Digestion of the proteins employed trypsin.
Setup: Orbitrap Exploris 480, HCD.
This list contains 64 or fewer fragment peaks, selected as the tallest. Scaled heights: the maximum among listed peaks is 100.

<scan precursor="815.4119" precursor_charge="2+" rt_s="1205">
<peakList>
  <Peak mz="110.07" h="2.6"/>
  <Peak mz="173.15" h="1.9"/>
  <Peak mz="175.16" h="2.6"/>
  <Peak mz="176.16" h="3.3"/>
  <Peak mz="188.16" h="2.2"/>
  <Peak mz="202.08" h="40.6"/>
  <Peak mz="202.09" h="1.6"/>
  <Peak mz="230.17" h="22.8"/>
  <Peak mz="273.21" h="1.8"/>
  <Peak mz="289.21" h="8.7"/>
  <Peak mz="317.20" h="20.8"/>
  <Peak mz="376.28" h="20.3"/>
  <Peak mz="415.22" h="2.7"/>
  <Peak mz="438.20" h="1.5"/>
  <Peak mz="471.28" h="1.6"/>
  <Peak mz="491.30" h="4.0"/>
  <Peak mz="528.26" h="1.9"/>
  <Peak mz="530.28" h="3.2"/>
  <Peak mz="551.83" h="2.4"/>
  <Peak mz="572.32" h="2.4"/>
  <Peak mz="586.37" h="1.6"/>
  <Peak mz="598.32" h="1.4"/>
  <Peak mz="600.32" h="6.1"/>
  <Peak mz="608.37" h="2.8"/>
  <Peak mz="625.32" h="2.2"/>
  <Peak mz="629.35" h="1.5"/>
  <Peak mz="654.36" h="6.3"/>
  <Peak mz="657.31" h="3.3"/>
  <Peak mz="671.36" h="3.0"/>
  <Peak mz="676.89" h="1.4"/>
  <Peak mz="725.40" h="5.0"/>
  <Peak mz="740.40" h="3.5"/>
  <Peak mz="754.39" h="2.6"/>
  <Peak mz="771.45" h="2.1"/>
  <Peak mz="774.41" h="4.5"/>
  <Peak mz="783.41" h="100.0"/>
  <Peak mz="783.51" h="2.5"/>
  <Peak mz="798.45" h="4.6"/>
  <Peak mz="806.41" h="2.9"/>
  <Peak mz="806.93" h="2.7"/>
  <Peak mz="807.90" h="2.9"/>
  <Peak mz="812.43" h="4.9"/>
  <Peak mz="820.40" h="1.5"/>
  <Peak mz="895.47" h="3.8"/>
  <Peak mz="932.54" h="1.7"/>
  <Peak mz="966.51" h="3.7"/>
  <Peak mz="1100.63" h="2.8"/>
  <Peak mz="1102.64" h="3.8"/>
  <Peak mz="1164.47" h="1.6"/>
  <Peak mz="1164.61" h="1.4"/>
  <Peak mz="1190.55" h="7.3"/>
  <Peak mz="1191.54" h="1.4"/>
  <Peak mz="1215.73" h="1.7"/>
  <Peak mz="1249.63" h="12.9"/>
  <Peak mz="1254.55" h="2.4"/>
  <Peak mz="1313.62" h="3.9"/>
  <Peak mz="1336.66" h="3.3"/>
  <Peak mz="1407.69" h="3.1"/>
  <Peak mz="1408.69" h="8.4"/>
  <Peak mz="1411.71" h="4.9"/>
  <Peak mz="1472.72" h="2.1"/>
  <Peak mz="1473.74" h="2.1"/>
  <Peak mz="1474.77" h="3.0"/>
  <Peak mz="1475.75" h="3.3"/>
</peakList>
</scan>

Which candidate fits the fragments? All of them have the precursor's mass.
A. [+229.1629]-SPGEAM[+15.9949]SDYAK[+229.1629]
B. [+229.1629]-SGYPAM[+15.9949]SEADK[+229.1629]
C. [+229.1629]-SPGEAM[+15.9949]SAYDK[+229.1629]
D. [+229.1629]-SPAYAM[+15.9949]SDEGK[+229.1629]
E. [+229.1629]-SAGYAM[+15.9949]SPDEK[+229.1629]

C, [+229.1629]-SPGEAM[+15.9949]SAYDK[+229.1629].

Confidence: 99%
Explained peaks: 376.28 -> y1, 491.30 -> y2, 654.36 -> y3, 725.40 -> y4, 812.43 -> y5, 1313.62 -> y10, 657.31 -> y10++, 317.20 -> b1, 471.28 -> b3, 600.32 -> b4, 671.36 -> b5, 1254.55 -> b10, 895.47 -> y6-CH4SO, 966.51 -> y7-CH4SO, 1249.63 -> y10-CH4SO, 625.32 -> y10-CH4SO++, 754.39 -> b6-CH4SO, 1190.55 -> b10-CH4SO, 289.21 -> a1, 572.32 -> a4, 783.41 -> parent-CH4SO++, 806.41 -> parent-H2O++, 230.17 -> tag ion